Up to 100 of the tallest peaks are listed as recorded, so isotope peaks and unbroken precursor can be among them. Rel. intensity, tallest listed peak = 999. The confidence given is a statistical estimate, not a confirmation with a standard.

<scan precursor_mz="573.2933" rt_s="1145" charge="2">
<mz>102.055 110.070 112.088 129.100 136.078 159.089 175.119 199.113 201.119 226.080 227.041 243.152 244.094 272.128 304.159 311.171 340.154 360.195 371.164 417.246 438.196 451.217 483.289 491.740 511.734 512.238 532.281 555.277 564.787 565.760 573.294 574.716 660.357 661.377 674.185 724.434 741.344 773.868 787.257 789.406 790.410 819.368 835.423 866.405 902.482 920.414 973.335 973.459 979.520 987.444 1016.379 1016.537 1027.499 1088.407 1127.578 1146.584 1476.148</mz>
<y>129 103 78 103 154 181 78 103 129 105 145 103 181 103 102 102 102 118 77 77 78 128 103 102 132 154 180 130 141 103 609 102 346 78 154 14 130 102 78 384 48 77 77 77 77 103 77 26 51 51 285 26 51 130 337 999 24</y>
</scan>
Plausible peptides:
1) ENIEKDLER (50%)
2) ENIEKDIER (50%)
Measured neutral mass: 1144.572 Da
Annotated peaks (best match): 573.294: parent^2+ | 789.406: y6 | 660.357: y5 | 244.094: b2 | 532.281: y4 | 564.787: parent-NH3^2+ | 102.055: a1 | 226.080: b2-H2O | 304.159: y2 | 340.154: b3-NH3 | 175.119: y1 | 417.246: y3 | 902.482: y7 | 790.410: y6 isotope | 1016.537: y8

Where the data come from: The sample comes from Cucumis melo var. momordica. Conditions of this sample: material: phloem sap extracellular vesicles. Enzyme: trypsin. Mass spectrometer used: TripleTOF 5600.